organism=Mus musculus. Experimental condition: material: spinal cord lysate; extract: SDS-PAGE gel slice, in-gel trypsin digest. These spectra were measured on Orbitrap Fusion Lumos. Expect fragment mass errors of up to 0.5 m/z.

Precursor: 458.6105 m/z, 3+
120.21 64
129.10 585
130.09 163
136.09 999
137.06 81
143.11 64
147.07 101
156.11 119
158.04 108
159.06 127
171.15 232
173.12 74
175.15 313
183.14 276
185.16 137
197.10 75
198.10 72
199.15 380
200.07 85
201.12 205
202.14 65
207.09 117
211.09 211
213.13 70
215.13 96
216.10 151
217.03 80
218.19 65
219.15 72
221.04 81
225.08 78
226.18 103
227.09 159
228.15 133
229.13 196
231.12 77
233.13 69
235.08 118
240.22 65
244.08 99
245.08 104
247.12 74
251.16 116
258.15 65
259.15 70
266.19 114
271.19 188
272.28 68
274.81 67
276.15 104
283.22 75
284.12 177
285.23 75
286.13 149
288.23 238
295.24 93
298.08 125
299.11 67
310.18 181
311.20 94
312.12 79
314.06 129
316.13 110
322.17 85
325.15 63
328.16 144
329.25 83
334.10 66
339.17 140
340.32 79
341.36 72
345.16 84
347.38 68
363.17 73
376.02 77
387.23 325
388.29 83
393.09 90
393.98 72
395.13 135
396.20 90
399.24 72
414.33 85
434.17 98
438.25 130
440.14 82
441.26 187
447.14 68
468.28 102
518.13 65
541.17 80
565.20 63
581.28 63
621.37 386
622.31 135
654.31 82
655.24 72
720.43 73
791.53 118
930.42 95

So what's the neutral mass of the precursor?
With 1.00728 as the proton mass, (m/z − 1.00728) × 3 = 1372.810 Da.

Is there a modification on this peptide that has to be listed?
Yes, namely acetylation on the N-terminus.

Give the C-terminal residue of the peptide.
R, that is, arginine.

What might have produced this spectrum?
(ac)-SSVKPLVYAVIR
Match probability: 0.98

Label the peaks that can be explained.
136.09 [Y immonium]; 621.37 [y5]; 199.15 [b2-18]; 387.23 [y3]; 175.15 [y1]; 288.23 [y2]; 271.19 [y2-17 or b5^2]; 441.26 [y4-17]; 622.31 [y5 isotope]; 316.13 [b3]; 388.29 [y3 isotope]; 654.31 [b6]; 720.43 [y6]

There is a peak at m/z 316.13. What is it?
Peak at m/z 316.13, assigned b3: the first 3 residues (SSV), charge 1+.

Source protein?
Small glutamine-rich tetratricopeptide repeat-containing protein beta (Sgtb, Q8VD33), residues 2 to 13.

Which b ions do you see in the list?
b3 and b6.

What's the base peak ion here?
m/z 136.09 = Y immonium; the immonium ion of tyrosine.